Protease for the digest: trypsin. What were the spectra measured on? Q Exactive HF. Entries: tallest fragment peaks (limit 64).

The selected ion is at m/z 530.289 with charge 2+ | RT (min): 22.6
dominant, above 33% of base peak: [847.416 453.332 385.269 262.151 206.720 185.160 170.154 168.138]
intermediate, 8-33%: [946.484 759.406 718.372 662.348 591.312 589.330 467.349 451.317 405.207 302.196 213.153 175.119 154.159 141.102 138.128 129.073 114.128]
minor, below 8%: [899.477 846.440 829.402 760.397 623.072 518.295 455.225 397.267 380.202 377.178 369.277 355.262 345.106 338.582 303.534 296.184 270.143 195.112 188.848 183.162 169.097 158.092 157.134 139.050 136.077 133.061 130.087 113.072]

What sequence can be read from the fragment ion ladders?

Neutral mass 1058.563 Da (precursor m/z 530.289, 2+).

y series, C-terminal residue first, counted from water plus a proton (19.018):
y1 175.119: +156.101 = R
y3 405.207: +230.088 = a gap that could be E + T
y4 518.295: +113.088 = L/I
y5 589.330: +71.035 = A
y6 718.372: +129.042 = E
y7 847.416: +129.044 = E
y8 946.484: +99.068 = V
MH+ - last y ion: 113.09 = L/I

Sequence with mass gaps: LVEEAL<gap 230.088>R. Leu and Ile weigh the same, so both are written L.

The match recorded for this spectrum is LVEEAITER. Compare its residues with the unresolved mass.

TE weighs 230.090, for the gap of 230.088.
Total: 1058.561 Da calculated, 1058.563 Da from the precursor.

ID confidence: secure
Peak annotations: 847.416 y7 | 175.119 y1 | 718.372 y6 | 589.330 y5 | 405.207 y3 | 946.484 y8 | 518.295 y4 | 158.092 y1-17 | 829.402 y7-18